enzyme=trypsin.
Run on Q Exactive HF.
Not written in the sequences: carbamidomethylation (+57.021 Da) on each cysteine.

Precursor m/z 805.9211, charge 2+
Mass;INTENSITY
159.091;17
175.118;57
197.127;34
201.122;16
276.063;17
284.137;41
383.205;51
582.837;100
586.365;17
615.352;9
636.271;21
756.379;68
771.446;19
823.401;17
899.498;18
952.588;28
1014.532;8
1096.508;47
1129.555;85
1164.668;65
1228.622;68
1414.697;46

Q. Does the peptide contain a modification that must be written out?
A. Negative.

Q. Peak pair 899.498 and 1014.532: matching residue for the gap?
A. The gap is 115.034, which matches aspartate (D), residue mass 115.027.

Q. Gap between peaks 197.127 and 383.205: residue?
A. The residue mass of tryptophan (W) is 186.079, which matches the gap of 186.078.

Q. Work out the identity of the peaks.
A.
m/z 159.09: imm. W
m/z 175.12: y1
m/z 197.13: b2
m/z 284.14: internal PW
m/z 383.21: b3
m/z 615.35: y5
m/z 756.38: y13(2+)
m/z 771.45: y7
m/z 899.50: y8
m/z 1014.53: y9
m/z 1129.56: y10
m/z 1228.62: y11
m/z 1414.70: y12

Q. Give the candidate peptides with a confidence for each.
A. VPWVDDQGVVQVNR
How sure: near certain, 99%
Other contenders: nothing close

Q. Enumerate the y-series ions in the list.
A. y1, y5, y7, y8, y9, y10, y11, y12 and y13.